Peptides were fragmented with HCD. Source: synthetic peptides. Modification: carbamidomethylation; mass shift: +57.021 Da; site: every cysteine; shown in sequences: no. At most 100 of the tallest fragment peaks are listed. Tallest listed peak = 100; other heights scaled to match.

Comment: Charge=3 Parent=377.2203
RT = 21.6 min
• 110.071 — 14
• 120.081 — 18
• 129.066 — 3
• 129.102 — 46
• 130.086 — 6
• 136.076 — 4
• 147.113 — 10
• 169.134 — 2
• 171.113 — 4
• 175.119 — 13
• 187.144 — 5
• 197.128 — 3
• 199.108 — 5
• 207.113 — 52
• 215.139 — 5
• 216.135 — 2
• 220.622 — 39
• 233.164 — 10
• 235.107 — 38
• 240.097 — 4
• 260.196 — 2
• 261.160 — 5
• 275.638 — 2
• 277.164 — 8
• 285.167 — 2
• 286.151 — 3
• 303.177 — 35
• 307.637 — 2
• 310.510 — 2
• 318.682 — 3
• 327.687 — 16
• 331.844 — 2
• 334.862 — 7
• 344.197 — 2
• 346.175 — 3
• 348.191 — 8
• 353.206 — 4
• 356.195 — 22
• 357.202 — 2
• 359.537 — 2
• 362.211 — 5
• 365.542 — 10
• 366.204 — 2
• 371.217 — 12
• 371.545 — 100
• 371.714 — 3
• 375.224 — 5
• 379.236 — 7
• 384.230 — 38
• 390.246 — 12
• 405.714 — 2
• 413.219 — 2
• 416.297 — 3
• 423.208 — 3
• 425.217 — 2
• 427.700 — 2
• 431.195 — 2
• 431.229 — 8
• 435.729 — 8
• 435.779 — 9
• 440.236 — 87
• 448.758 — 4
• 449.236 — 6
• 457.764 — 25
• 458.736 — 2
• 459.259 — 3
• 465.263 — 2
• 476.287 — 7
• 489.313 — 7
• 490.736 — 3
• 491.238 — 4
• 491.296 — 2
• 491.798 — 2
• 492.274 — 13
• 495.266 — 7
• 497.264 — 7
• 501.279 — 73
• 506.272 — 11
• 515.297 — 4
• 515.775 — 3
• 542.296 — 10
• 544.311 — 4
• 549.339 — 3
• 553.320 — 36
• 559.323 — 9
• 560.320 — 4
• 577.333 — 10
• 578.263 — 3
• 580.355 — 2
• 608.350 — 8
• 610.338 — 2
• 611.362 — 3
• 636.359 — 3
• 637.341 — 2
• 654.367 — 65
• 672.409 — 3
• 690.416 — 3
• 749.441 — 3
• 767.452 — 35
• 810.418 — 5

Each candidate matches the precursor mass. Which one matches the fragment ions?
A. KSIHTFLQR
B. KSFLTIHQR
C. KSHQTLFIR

Option: B; peptide: KSFLTIHQR.

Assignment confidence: 99%
Fragment annotation: 371.545 = precursor-17^3, 440.236 = y(3), 501.279 = y(8)^2, 654.367 = y(5), 207.113 = internal SF-28, 220.622 = y(3)^2, 384.230 = y(6)^2, 235.107 = internal SF, 553.320 = y(4), 303.177 = y(2), 767.452 = y(6), 457.764 = y(7)^2, 120.081 = immonium F, 327.687 = y(5)^2, 110.071 = immonium H, 492.274 = y(8)-18^2, 175.119 = y(1), 371.217 = precursor-18^3, 577.333 = b(5), 233.164 = internal FL-28, 559.323 = b(5)-18, 348.191 = internal SFL, 277.164 = y(4)^2, 476.287 = b(4), 449.236 = internal SFLT, 375.224 = y(6)-18^2, 215.139 = internal LT, 187.144 = internal LT-28, 261.160 = internal FL, 199.108 = b(2)-17, 448.758 = y(7)-18^2, 346.175 = b(3)-17, 459.259 = b(4)-17, 318.682 = y(5)-18^2, 423.208 = y(3)-17, 197.128 = internal LT-18, 286.151 = y(2)-17, 690.416 = b(6), 636.359 = y(5)-18, 749.441 = y(6)-18, 549.339 = a(5), 672.409 = b(6)-18, 216.135 = b(2), 637.341 = y(5)-17, 285.167 = y(2)-18